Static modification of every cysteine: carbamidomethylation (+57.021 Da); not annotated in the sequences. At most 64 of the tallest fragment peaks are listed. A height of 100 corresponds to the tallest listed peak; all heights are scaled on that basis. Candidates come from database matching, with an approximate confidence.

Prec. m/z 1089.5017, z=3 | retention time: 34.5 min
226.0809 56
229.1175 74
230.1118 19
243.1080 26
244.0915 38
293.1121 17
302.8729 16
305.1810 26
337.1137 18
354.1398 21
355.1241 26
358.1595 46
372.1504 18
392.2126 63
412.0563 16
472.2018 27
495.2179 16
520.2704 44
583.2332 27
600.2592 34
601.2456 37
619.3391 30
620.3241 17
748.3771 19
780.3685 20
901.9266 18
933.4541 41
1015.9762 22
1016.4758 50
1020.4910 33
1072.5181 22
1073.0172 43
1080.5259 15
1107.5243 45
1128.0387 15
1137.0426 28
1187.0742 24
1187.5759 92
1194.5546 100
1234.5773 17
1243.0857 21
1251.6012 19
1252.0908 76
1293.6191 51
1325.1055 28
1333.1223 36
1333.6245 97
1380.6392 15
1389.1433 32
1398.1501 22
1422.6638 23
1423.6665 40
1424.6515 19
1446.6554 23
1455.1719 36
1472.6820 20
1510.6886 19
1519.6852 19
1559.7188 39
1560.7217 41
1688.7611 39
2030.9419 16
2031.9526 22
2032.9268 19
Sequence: DIENQYETQITQ(+0.98)IEHEVSSSGQEVQSSAK with an M+1 precursor (prob. 75%); or DIENQ(+0.98)YETQITQ(+0.98)IEHEVSSSGQEVQSSAK (prob. 10%)
Protein: Keratin, type I cytoskeletal 9 (KRT9, P35527) | Residues: 340-368
Explained peaks, taking the likeliest candidate:
226.0809 56 int EN-H2O
229.1175 74 b2+
230.1118 19 int TQ
243.1080 26 int NQ
244.0915 38 int EN
293.1121 17 int YE
302.8729 16 unknown
305.1810 26 y3+
337.1137 18 unknown
354.1398 21 int ENQ-H2O
355.1241 26 unknown
358.1595 46 b3+
372.1504 18 int ENQ
392.2126 63 y4+
412.0563 16 unknown
472.2018 27 b4+
495.2179 16 int EHEV
520.2704 44 y5+
583.2332 27 b5-NH3+
600.2592 34 b5+
601.2456 37 unknown
619.3391 30 y6+
620.3241 17 unknown
748.3771 19 y7+
780.3685 20 y15++
901.9266 18 unknown
933.4541 41 y9+
1015.9762 22 unknown
1016.4758 50 y19++
1020.4910 33 y10+
1072.5181 22 unknown
1073.0172 43 y20++
1080.5259 15 unknown
1107.5243 45 y11+
1128.0387 15 y21-H2O++
1137.0426 28 y21++
1187.0742 24 unknown
1187.5759 92 y22++
1194.5546 100 y12+
1234.5773 17 unknown
1243.0857 21 y23-H2O++
1251.6012 19 unknown
1252.0908 76 y23++
1293.6191 51 y13+
1325.1055 28 y24-NH3++
1333.1223 36 unknown
1333.6245 97 y24++
1380.6392 15 unknown
1389.1433 32 y25-NH3++
1398.1501 22 unknown
1422.6638 23 y14+
1423.6665 40 y14+ 13C
1424.6515 19 unknown
1446.6554 23 unknown
1455.1719 36 unknown
1472.6820 20 unknown
1510.6886 19 y27-NH3++
1519.6852 19 unknown
1559.7188 39 y15+
1560.7217 41 y15+ 13C
1688.7611 39 y16+
2030.9419 16 unknown
2031.9526 22 y19+
2032.9268 19 unknown

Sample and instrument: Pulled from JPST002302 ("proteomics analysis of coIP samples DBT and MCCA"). Biological source: Mus musculus. The sample was digested using trypsin. How were the spectra acquired? On Q Exactive, using HCD.